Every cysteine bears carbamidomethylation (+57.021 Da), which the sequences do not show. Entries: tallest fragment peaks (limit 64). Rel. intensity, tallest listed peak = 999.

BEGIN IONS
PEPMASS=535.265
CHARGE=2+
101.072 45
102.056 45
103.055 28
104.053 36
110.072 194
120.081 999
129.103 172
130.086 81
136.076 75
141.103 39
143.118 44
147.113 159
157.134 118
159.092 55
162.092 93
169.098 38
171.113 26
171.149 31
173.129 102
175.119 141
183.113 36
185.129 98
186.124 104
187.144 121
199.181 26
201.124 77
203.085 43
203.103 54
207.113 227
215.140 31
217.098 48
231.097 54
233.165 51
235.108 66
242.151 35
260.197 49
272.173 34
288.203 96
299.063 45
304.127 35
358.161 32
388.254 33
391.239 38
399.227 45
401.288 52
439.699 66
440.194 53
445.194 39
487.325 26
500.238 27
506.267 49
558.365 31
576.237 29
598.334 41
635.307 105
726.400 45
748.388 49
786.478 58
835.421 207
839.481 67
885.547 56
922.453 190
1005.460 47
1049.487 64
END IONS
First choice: FSSLEDMIK
Posterior probability: 99%
Mods: none
Share of listed intensity explained: 54%
Source protein: Post-transcriptional regulator MKT1 (MKT1, Q587E3)
Protein positions: 261-269
Organism: Trypanosoma brucei
Precursor neutral mass: 1068.515 Da
Residues whose order the peaks leave open: none
Peak annotations: y1 = 147.113 | y2 = 260.197 | y3 = 391.239 | y4 = 506.267 | y5 = 635.307 | y6 = 748.388 | y7 = 835.421 | y8 = 922.453 | b2 = 235.108 | y1-18 = 129.103 | y1-17 = 130.086 | b2-18 = 217.098 | b3-18 = 304.127 | a2 = 207.113 | int SL-28 = 173.129 | int SL-18 = 183.113 | int SL = 201.124 | int LED = 358.161 | int SLED = 445.194 | immonium E = 102.056 | immonium M = 104.053 | immonium F = 120.081

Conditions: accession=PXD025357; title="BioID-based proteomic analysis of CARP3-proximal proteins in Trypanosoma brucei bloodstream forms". Sample organism: Trypanosoma brucei. Experimental condition: material: cells; time: bloodstream form. Peptides were produced with trypsin as the protease. The instrument was Q Exactive. Where isotope peaks gave a fragment's charge, it was converted to its singly charged m/z.